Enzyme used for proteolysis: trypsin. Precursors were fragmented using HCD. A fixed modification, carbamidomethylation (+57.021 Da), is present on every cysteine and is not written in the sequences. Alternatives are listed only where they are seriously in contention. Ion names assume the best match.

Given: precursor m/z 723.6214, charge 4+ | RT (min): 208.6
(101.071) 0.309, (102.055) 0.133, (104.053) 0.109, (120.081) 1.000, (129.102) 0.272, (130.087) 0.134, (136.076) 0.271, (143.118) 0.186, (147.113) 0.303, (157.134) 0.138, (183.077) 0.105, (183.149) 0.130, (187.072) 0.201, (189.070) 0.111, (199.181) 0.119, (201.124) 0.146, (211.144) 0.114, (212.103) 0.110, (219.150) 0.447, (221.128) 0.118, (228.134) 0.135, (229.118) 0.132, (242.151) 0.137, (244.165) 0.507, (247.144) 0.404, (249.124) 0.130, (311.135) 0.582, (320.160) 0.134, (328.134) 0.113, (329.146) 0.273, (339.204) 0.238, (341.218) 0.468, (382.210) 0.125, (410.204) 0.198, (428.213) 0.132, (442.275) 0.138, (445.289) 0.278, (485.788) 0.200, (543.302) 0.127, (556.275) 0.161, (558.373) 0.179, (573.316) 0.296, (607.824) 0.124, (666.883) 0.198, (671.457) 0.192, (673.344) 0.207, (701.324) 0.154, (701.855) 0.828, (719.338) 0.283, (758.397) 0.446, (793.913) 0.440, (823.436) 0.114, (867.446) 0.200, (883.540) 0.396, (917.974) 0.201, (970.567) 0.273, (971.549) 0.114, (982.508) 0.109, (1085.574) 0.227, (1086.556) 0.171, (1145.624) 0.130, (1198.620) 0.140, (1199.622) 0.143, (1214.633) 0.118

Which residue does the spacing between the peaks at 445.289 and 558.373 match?
The observed gap, 113.084, agrees with the residue mass of leucine or isoleucine (L/I), 113.084.

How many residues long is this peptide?
A total of 26 residues.

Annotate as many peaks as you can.
147.113 [y1] | 445.289 [y4] | 558.373 [y5] | 671.457 [y6] | 883.540 [y8] | 442.275 [y8^2] | 970.567 [y9] | 485.788 [y9^2] | 543.302 [y10^2] | 1214.633 [y11] | 607.824 [y11^2] | 673.344 [y12^2] | 701.855 [y13^2] | 758.397 [y14^2] | 793.913 [y15^2] | 867.446 [y16^2] | 917.974 [y17^2] | 329.146 [b3] | 428.213 [b4] | 556.275 [b5] | 719.338 [b6] | 129.102 [y1-H2O] | 130.087 [y1-NH3] | 183.077 [b2-H2O] | 311.135 [b3-H2O] | 410.204 [b4-H2O] | 701.324 [b6-H2O] | 102.055 [a1] | 183.149 [int(PL-CO)] | 189.070 [int(GM)] | 201.124 [int(DL-CO)] | 211.144 [int(PL)] | 221.128 [int(TF-CO)] | 228.134 [int(QV)] | 229.118 [int(DL)] | 242.151 [int(LQ)] | 249.124 [int(TF)] | 320.160 [int(TFA)] | 339.204 [int(PLQ)] | 101.071 [imm Q] | 104.053 [imm M] | 120.081 [imm F] | 136.076 [imm Y]

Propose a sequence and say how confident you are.
EAQVQYPLQTFAIGMEDSPDLLAARK
Probability correct: 99%

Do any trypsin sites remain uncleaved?
1, after R25.